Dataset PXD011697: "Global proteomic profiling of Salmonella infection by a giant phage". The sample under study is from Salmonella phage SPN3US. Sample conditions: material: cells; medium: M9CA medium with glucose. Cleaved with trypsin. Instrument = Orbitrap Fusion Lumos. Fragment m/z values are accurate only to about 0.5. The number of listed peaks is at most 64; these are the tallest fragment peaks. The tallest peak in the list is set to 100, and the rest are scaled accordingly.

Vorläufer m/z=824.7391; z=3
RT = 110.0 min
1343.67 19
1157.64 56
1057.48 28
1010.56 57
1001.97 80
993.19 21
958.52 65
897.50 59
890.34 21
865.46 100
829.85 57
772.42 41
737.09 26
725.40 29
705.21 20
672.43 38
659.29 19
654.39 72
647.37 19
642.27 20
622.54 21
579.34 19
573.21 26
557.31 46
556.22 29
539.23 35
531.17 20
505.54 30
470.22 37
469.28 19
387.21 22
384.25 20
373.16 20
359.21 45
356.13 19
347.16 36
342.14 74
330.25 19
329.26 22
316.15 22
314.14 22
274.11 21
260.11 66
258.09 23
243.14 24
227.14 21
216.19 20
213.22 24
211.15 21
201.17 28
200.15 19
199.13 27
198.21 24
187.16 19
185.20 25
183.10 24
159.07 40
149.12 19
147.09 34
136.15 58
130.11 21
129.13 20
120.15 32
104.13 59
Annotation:
- y15²⁺, 865.46
- y17²⁺, 1001.97
- b3, 342.14
- y6, 654.39
- y16²⁺ or b16²⁺, 958.52
- imm M, 104.13
- y8, 897.50
- y9, 1010.56
- y14²⁺, 829.85
- y10, 1157.64
- y5, 557.31
- y13²⁺, 772.42
- imm W, 159.07
- y11²⁺, 672.43
- b4, 470.22
- y3, 347.16
- b5-H2O, 539.23
- y1, 147.09
- imm F, 120.15
- b10-H2O²⁺, 556.22
- y12²⁺, 737.09
- a2, 183.10
- y2-H2O, 258.09
- a3, 314.14
- y3-H2O, 329.26
- y17-H2O²⁺, 993.19
- b2, 211.15
- y1-NH3, 130.11
- y1-H2O, 129.13
- y10²⁺, 579.34
- y11, 1343.67
Peptide: [-17.0265]-QVMQSWADAEWFLSRPPLAEK (0.99)
Precursor error: +0.4 ppm | Explained intensity: 61% | Backbone bonds with an ion: 15 of 20 | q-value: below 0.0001 | Residues whose order the peaks leave open: Q1-V2, S5-W6, S14-R15, P17-L18, A19-E20